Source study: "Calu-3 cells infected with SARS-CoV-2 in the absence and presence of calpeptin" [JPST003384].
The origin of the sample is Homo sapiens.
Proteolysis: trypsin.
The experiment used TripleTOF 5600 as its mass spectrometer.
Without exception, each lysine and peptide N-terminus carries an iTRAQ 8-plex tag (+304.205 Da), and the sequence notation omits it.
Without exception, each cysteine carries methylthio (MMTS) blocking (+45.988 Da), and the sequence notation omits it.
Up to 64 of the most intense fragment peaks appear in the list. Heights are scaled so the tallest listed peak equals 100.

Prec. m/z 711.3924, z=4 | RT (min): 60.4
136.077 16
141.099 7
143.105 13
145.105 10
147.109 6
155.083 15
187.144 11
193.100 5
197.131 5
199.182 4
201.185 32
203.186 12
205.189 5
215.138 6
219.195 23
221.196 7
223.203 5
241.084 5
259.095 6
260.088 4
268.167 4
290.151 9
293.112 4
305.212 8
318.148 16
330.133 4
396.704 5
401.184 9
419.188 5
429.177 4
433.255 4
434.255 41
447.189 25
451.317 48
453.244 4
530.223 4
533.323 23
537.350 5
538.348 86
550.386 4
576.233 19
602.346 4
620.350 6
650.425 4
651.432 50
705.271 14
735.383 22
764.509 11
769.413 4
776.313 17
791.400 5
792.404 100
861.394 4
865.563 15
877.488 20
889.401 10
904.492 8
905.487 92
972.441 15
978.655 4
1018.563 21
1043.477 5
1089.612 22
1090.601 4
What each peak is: 451.317: y1 +K, 538.348: y2 +S, 651.432: y3 +L, 764.509: y4 +I, 865.563: y5 +T, 978.655: y6 +L, 877.488: y13(2+), 434.255: b1 +E, 533.323: b2 +V, 620.350: b3 +S, 735.383: b4 +D, 792.404: b5 +G, 905.487: b6 +I, 1018.563: b7 +I, 1089.612: b8 +A, 904.492: y14-NH3(2+), 602.346: b3-H2O, 155.083: int. PG, 187.144: int. LT-CO, 215.138: int. LT, 260.088: int. SDG, 293.112: int. YE, 447.189: int. PGYE, 576.233: int. PGYEE, 705.271: int. PGYEEE, 136.077: imm Y, 305.212: cleaved tag
Possible identities:
1. EVSDGIIAPGYEEEALTILSK (confident, 99%)
Calculated mass: 2841.5473 Da
Mass error: -2.4 ppm
Share of listed intensity explained: 71%
Bond coverage: 14 of 20
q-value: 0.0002
Protein match: Bifunctional purine biosynthesis protein ATIC (ATIC, P31939)
Residues: 336-356
Residues the ladder does not order: P9-A15